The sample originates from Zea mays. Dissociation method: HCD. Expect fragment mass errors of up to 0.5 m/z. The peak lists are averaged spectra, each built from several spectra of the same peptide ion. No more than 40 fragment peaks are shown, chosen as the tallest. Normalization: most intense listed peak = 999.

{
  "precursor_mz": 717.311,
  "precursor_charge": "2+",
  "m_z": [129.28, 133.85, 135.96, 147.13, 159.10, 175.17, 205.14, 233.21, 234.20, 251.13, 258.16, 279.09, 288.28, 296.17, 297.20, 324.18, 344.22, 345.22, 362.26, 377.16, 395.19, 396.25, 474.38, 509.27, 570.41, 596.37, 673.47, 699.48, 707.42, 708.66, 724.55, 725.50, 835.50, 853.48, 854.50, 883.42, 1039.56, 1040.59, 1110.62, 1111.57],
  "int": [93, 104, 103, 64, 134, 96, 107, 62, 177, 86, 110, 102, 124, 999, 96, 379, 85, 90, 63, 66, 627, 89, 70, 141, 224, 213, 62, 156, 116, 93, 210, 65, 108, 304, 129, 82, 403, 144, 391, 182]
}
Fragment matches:
| m/z | ion |
|---|---|
| 147.13 | y1 |
| 234.20 | y2 |
| 362.26 | y3 |
| 509.27 | y4 |
| 596.37 | y5 |
| 724.55 | y6 |
| 853.48 | y7 |
| 1039.56 | y8 |
| 1110.62 | y9 |
| 324.18 | b2 |
| 395.19 | b3 |
| 344.22 | y3-H2O |
| 345.22 | y3-NH3 |
| 707.42 | y6-NH3 |
| 835.50 | y7-H2O |
| 377.16 | b3-H2O |
| 296.17 | a2 |
| 159.10 | Imm-W |
| 396.25 | b3 isotope |
| 725.50 | y6 isotope |
| 854.50 | y7 isotope |
| 1040.59 | y8 isotope |
| 1111.57 | y9 isotope |
Proposed sequence: C(+57.02)YAWEQSFQSK, probability 99%
PTMs: carbamidomethylation on C1
Monoisotopic mass: 1432.6082 Da
Cleavages seen: 9 of 10
Residues whose order the peaks leave open: C1-Y2